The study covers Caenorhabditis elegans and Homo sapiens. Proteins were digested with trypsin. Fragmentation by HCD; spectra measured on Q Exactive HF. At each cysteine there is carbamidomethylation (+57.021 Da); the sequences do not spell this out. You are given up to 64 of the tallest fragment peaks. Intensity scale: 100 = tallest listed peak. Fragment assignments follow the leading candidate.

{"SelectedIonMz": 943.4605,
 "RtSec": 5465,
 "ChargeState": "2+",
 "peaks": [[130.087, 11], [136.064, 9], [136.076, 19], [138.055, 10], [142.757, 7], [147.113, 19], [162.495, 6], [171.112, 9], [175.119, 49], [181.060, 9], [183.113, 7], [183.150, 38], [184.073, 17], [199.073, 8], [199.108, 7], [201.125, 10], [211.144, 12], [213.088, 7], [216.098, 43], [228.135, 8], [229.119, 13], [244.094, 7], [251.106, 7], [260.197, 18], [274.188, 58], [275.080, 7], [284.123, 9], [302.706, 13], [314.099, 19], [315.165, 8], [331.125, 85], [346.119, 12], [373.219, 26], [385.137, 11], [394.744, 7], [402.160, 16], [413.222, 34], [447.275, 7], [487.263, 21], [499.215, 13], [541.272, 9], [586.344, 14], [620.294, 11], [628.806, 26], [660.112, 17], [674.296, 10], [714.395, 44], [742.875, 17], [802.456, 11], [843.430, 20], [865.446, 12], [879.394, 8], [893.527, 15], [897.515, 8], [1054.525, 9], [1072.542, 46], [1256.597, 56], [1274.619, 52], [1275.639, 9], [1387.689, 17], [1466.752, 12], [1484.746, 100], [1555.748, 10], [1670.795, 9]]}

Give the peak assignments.
y1 175.119 | y3 373.219 | y4 487.263 | y7 714.395 | y8 843.430 | y10 1072.542 | y11 1274.619 | y12 1387.689 | y13 1484.746 | y13^2 742.875 | y15 1670.795 | b2 216.098 | b3 331.125 | b4 402.160 | b5 499.215 | y8-H2O^2 413.222 | y10-H2O 1054.525 | y11-H2O 1256.597 | y11-H2O^2 628.806 | y13-H2O 1466.752 | b2-NH3 199.073 | b3-NH3 314.099 | b4-NH3 385.137 | AV internal 171.112 | PI-CO internal 183.150 | PT internal 199.108 | PI internal 211.144 | GAV internal 228.135 | QD internal 244.094 | DAP internal 284.123

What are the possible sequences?
SQDAPIW(ox)QTEGAVNPTR (prob. 90%)

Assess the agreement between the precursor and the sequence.
From the calculated m/z, 943.4556, an error of +5.2 ppm follows.

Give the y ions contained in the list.
y1, y3, y4, y7, y8, y10, y11, y12, y13 and y15.